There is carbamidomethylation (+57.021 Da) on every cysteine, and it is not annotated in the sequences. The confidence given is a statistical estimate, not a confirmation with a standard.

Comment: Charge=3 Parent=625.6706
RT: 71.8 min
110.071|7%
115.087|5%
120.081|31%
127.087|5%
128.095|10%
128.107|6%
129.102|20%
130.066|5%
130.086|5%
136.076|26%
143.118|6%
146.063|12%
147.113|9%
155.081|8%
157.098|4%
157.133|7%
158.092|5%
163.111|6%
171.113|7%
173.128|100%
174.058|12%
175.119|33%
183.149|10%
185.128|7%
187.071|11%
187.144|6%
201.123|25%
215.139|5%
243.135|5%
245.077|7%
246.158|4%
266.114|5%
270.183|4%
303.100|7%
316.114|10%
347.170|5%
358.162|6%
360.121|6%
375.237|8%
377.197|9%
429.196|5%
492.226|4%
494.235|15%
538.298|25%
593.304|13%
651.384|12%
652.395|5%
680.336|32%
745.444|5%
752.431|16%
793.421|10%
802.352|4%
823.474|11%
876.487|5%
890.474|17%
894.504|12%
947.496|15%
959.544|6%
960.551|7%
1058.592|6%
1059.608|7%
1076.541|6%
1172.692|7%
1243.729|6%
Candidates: {"IGVFSYGSGLAATLYSLR": "99%"}
Mods: none
Formula: C87H135N21O25
Monoisotopic mass: 1873.9938 Da
Intensity explained: 28%
Cleavages seen: 9 of 17
Protein's organism: Oryctolagus cuniculus
Ion assignments:
mz,ion
175.119,y1
375.237,y3
538.298,y4
651.384,y5
752.431,y6
823.474,y7
894.504,y8
171.113,b2
270.183,b3
158.092,y1-NH3
876.487,y8-H2O
143.118,a2
120.081,Imm-F
136.076,Imm-Y

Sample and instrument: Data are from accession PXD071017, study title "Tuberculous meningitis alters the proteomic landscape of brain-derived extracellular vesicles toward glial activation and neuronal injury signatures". Sample origin: Oryctolagus cuniculus. Recorded for this sample: material: brain-derived extracellular vesicles. The proteins had been digested by trypsin. Note that the instrument was Orbitrap Exploris 240.